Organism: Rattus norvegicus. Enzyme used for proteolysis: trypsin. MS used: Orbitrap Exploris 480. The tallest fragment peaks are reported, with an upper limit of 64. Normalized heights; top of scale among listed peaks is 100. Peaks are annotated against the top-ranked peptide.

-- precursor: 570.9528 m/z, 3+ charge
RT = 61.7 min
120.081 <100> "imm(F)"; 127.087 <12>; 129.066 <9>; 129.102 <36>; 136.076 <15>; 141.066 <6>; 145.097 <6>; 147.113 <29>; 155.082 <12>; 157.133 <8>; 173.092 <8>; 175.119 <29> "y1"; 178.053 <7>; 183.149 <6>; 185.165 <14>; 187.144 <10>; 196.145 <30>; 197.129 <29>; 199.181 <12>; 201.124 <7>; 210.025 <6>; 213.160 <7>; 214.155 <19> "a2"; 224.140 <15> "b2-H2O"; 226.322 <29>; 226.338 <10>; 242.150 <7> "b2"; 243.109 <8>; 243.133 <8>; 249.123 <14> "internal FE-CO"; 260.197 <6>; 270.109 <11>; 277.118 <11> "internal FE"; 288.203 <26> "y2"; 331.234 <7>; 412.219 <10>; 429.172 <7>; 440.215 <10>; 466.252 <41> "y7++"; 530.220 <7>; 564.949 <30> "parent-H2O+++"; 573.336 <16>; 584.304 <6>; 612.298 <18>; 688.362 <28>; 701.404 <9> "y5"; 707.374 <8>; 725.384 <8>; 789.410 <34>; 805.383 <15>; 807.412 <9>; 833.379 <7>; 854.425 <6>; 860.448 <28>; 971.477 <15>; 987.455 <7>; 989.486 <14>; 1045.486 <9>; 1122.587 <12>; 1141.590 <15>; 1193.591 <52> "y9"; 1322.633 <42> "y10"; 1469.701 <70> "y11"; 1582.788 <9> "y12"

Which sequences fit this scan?
QLFEFDTEREQLR - 99%